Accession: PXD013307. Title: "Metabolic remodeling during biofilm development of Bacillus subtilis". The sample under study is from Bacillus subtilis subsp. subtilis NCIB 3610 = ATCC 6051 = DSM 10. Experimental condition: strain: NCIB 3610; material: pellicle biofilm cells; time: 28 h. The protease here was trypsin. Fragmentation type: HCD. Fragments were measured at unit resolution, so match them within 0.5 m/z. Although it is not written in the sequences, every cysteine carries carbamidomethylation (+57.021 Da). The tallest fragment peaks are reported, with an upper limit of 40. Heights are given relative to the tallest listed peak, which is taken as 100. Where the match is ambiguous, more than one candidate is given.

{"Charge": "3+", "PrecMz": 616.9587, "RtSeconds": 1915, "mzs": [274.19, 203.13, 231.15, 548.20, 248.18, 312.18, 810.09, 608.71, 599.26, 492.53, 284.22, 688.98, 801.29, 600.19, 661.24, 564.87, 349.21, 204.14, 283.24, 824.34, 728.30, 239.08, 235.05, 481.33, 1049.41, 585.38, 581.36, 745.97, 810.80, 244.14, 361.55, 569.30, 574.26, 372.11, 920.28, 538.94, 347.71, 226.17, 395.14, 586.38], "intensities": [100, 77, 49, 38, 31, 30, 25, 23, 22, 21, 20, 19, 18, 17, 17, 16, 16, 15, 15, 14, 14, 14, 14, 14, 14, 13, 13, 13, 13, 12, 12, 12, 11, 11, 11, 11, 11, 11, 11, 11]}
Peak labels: y2 at 248.18; y3 at 349.21; y6 at 548.20; y7 at 661.24; y8 at 824.34; y9(2+) at 481.33; y10(2+) at 538.94; y15(2+) at 810.09; b2 at 231.15; a2 at 203.13
Ranked matches: {"TEENGELDHYIGAATTK": "firm, 99%"}
Mods: none
Molecular formula: C78H121N21O31
Bond coverage: 8 of 16
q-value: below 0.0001
Source protein: Uncharacterized HTH-type transcriptional regulator YdeE (ydeE, P96662)
Taxon: Bacillus subtilis
Observed mass: 1847.854 Da